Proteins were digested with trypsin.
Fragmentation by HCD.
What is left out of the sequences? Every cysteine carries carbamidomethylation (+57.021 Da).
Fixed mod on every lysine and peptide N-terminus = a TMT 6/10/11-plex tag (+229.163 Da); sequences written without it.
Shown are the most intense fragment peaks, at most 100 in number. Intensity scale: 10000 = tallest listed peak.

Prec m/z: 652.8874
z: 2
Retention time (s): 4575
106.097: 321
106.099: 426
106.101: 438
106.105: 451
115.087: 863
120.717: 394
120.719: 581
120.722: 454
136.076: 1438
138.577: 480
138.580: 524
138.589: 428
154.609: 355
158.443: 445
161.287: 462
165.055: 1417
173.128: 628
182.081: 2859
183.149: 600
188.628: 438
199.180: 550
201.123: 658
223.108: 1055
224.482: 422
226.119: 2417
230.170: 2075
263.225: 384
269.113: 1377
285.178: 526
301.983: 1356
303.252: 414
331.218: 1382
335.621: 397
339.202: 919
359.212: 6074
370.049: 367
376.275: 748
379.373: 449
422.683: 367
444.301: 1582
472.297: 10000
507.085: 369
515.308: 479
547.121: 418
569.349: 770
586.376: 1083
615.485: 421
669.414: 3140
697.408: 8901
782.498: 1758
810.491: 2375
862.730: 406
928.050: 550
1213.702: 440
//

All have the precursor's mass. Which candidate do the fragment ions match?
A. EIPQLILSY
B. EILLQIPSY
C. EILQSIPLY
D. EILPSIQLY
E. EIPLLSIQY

EIPQLILSY, labeled A. Matched b and y ion counts: 7 for A, 4 for B, 3 for C, 3 for D and 4 for E.

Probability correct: 0.99
Fragment assignments:
182.081,y1
269.113,y2
359.212,b1
472.297,b2
569.349,b3
697.408,b4
810.491,b5
331.218,a1
444.301,a2
669.414,a4
782.498,a5
173.128,int. LS-CO
201.123,int. LS
226.119,int. PQ
339.202,int. IPQ
136.076,immonium Y
230.170,tag ion